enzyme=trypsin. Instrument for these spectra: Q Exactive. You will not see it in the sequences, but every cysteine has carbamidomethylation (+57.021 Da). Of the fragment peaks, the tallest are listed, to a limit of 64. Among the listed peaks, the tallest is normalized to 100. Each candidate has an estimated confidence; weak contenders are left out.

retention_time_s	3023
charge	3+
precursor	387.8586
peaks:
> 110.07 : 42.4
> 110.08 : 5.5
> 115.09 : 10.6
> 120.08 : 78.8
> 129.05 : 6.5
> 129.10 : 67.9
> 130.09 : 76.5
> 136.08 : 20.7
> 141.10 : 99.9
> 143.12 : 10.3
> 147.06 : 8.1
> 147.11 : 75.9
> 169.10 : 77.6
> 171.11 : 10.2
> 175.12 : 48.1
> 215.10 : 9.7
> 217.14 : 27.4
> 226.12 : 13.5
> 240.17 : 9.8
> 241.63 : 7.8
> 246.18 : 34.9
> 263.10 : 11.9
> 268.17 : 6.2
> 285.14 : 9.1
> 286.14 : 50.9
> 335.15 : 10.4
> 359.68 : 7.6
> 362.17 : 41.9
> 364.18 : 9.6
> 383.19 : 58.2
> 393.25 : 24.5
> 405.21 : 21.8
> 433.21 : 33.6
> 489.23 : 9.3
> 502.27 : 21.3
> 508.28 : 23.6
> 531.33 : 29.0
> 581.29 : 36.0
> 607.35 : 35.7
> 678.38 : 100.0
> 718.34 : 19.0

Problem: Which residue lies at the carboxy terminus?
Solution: Arginine, written R.

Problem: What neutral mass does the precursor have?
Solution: In daltons, 1160.554, from (m/z − 1.00728) × 3.

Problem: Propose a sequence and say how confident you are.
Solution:
- APQFHFVCR (0.99)

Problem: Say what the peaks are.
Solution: 110.07 is imm. H, 120.08 is imm. F, 141.10 is a2, 169.10 is b2, 175.12 is y1, 335.15 is y2, 359.68 is y5(2+), 364.18 is y8(3+), 405.21 is b7-H2O(2+), 433.21 is y6(2+), 581.29 is b5, 718.34 is y5